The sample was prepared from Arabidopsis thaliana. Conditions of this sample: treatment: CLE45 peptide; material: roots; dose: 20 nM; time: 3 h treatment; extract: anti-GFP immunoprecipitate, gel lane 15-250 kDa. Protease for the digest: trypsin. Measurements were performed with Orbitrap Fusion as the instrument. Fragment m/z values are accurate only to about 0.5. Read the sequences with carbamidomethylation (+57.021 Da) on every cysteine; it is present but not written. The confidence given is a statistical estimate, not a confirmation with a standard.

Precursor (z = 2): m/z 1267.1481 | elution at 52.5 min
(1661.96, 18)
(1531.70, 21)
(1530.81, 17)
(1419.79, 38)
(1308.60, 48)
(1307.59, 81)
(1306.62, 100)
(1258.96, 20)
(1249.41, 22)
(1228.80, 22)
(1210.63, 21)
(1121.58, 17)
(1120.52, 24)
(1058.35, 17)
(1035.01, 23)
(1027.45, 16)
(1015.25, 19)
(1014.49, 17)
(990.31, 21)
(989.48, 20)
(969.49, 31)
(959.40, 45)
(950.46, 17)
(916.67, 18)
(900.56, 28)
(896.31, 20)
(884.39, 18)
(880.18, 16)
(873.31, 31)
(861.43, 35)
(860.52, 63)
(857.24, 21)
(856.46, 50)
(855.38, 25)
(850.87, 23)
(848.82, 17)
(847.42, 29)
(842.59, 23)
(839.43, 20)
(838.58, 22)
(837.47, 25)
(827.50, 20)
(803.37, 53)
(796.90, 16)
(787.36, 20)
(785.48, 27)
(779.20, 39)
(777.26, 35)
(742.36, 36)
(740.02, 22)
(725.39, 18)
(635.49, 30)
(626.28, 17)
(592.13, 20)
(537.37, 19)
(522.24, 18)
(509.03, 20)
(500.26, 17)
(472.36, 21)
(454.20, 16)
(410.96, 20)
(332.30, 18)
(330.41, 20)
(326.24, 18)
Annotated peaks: 522.24 y4, 635.49 y5, 742.36 b7-H2O, 785.48 y7-H2O, 803.37 y7, 855.38 b8-H2O, 856.46 b8-NH3, 860.52 y8, 861.43 y8 iso1, 873.31 b8, 969.49 b9-NH3, 989.48 y9, 1120.52 y10, 1121.58 y10 iso1, 1210.63 b11-NH3, 1249.41 y11, 1258.96 p-NH3²⁺, 1306.62 y12, 1307.59 y12 iso1, 1419.79 y13, 1530.81 y14-NH3
Shortlist:
  SNLQTSELLQIGEMEGPALDLFK - 90%
Modifications: none | Molecular formula: C111H181N27O38S | Calculated mass: 2532.2782 Da | Error: +1.4 ppm | Matched intensity: 45% | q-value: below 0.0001